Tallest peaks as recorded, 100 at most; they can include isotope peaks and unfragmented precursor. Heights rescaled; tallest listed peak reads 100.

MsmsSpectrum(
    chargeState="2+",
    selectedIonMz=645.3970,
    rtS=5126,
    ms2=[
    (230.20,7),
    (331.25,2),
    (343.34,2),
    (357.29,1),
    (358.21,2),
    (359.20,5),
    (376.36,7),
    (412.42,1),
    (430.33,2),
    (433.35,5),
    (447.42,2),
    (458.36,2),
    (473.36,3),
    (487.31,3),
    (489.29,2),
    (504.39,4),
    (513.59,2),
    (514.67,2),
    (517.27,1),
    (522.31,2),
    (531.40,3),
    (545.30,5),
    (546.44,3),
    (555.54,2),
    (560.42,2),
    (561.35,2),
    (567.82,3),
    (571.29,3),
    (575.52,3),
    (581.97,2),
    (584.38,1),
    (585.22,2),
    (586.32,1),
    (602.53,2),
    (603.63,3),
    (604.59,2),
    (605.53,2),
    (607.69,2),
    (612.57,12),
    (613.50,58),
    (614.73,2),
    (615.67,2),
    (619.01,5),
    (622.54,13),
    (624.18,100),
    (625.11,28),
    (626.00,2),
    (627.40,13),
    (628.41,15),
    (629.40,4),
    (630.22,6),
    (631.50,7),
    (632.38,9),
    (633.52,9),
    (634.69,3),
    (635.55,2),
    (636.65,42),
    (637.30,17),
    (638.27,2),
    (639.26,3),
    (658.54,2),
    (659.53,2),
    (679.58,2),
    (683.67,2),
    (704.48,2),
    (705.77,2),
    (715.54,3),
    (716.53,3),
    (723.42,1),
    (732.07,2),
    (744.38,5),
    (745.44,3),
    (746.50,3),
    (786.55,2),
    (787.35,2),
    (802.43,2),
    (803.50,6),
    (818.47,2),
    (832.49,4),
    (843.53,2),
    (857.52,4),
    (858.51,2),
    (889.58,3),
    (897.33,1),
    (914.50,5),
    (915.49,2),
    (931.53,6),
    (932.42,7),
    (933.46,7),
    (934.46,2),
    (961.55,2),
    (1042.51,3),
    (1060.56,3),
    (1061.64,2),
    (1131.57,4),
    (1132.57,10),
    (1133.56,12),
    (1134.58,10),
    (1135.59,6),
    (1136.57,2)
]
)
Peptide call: [+229.1629]-T[+27.9949]VSLGAGAK[+229.1629], weak, 40%
Measured neutral mass: 1288.779 Da
Annotated peaks: 376.36 [y1], 458.36 [b2], 487.31 [y3-NH3], 504.39 [y3], 545.30 [b3], 632.38 [y5], 636.65 [prec-H2O^2], 637.30 [prec-NH3^2], 715.54 [b5], 786.55 [b6], 832.49 [y7], 931.53 [y8]

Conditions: Source organism: Homo sapiens. Sample conditions: strain: OCI-AML3; material: cells. Digestion: trypsin. Fragmentation technique: CID. Fragment masses are of low resolution, good to about 0.5 m/z.